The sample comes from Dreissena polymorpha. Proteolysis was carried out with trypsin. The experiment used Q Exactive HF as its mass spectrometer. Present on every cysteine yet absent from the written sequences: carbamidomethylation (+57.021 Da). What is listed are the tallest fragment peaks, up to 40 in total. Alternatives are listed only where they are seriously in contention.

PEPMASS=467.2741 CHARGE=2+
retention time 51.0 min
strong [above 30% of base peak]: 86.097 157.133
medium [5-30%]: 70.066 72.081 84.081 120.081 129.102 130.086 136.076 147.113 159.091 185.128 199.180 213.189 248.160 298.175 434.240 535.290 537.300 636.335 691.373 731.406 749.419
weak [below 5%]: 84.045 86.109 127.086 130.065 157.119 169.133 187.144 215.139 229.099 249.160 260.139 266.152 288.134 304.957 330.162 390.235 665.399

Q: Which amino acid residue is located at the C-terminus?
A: Lysine (K).

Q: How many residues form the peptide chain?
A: Length: 8 residues.

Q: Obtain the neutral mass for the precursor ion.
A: (m/z − 1.00728) × 2 = 932.534 Da.

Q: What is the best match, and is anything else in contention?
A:
- AILTTWTK: very strong

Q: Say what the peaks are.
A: {"86.097": "imm L/I", "157.133": "a2", "185.128": "b2", "749.419": "y6", "636.335": "y5", "129.102": "y1-H2O", "84.081": "imm K-NH3", "159.091": "imm W", "535.290": "y4", "248.160": "y2", "434.240": "y3", "130.086": "y1-NH3", "147.113": "y1", "731.406": "y6-H2O", "260.139": "int. TW-CO", "215.139": "int. LT", "187.144": "int. LT-CO", "288.134": "int. TW"}

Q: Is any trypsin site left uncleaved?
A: Missed sites: 0.

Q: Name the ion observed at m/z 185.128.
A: The signal at m/z 185.128 is annotated b2: the first 2 residues (AI), charge 1+.